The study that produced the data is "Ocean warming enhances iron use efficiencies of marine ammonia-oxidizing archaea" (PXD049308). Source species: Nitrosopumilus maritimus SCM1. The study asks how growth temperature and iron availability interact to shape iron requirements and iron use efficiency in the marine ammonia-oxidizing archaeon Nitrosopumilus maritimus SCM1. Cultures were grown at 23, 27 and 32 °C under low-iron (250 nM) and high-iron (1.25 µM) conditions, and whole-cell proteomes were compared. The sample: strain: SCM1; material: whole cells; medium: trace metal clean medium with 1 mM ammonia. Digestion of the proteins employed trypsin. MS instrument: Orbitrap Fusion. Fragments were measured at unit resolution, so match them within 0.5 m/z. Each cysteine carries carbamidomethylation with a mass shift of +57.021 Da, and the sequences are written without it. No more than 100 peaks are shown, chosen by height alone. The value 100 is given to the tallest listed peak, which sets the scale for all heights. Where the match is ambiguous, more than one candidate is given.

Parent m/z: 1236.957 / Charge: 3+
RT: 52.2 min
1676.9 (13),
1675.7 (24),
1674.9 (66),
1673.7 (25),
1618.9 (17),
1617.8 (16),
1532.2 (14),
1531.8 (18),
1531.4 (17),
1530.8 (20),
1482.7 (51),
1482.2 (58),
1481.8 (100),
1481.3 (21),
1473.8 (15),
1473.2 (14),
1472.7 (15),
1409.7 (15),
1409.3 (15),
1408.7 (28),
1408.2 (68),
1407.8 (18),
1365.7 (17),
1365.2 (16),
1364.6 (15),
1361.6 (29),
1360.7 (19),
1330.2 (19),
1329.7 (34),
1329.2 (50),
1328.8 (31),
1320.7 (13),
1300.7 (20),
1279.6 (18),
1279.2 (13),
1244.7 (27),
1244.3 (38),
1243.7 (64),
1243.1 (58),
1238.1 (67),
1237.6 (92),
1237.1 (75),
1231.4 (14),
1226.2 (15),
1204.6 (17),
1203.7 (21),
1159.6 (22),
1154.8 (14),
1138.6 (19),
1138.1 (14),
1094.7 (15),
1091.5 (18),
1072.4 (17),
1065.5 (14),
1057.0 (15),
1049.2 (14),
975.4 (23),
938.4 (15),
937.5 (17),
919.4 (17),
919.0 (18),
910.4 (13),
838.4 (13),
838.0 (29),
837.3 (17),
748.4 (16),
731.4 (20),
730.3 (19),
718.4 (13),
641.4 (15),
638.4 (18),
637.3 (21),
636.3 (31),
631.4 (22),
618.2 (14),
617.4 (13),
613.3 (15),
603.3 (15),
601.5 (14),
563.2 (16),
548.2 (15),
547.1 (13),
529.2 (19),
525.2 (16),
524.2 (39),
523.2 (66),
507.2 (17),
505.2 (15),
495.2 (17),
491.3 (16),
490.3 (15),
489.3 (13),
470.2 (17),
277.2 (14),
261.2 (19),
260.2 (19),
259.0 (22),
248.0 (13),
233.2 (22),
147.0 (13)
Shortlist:
- LFETGTVFSAGNPISETINLSGISAHQDANFTEIK (0.99)
Mods: none
Cleavages seen: 16 of 34
Taxon: Nitrosopumilus maritimus
Fragment ions: 147.0 y1, 233.2 a2, 490.3 y4, 491.3 b4, 548.2 b5, 730.3 b7-H2O or y20+++, 748.4 b7, 919.4 y8-H2O, 937.5 y8, 1065.5 y9, 1094.7 y20++, 1138.1 y21++, 1243.1 y23++, 1328.8 y25++, 1360.7 y12, 1364.6 y26++, 1408.2 y27++, 1473.8 y13, 1481.3 y28++, 1530.8 y14 or y29++, 1617.8 y15, 1618.9 y15 13C